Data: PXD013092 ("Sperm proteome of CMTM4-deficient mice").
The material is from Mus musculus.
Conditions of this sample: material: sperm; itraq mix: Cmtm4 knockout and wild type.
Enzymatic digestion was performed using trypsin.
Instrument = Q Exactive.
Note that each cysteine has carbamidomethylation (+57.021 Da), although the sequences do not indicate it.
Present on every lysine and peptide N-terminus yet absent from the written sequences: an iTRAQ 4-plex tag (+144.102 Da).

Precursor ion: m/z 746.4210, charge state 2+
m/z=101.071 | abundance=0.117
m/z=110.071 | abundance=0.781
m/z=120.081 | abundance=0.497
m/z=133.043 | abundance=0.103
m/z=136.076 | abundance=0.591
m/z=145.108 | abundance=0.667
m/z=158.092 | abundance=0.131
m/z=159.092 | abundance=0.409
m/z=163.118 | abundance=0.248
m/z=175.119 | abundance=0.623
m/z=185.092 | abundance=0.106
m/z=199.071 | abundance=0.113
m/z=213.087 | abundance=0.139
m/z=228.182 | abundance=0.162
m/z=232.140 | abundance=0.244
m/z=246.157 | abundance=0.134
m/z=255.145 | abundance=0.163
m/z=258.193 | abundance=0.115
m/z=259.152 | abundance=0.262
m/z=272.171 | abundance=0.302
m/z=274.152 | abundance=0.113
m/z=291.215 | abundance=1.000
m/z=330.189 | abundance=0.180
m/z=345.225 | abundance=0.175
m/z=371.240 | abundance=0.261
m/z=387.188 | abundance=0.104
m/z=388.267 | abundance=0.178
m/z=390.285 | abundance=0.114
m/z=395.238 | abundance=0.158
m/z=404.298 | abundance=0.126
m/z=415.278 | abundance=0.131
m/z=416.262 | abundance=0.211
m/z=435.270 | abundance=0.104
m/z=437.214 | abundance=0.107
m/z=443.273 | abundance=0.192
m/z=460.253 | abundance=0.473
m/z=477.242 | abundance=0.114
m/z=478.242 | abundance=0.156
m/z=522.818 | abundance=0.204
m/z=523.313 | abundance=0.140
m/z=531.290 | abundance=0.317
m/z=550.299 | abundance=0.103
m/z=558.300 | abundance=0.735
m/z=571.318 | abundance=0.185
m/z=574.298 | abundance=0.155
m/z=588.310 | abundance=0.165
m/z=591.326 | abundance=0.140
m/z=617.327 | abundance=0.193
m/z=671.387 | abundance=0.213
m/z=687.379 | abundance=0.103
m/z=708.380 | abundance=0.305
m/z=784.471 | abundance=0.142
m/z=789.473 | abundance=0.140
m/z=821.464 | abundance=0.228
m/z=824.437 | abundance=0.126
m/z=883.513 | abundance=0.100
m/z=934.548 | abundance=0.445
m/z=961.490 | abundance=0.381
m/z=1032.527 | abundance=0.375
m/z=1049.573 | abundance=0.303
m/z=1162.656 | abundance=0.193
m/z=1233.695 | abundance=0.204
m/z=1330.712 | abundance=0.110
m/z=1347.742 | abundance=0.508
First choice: NALDILHAEVPR 0.99
Modifications: only the fixed ones
Formula: C63[13C]3H110N19[15N]O19
Calculated mass: 1490.8327 Da
Precursor mass error: -3.5 ppm
Matched intensity: 43%
Bonds covered: 10 of 11
From protein: Phospholipase B1, membrane-associated (Plb1, Q3TTY0)
Residues: 540-551
Organism: Mus musculus
Measured neutral mass: 1490.827 Da
Residues whose order the peaks leave open: A8-E9
Fragment matches: 175.119 is y1, 272.171 is y2, 371.240 is y3, 571.318 is y5, 708.380 is y6, 821.464 is y7, 934.548 is y8, 1049.573 is y9, 1162.656 is y10, 1233.695 is y11, 259.152 is b1, 330.189 is b2, 443.273 is b3, 558.300 is b4, 671.387 is b5, 784.471 is b6, 158.092 is y1-NH3, 255.145 is y2-NH3, 415.278 is a3, 435.270 is int. ILHA, 437.214 is int. HAEV, 110.071 is H immonium, 145.108 is intact tag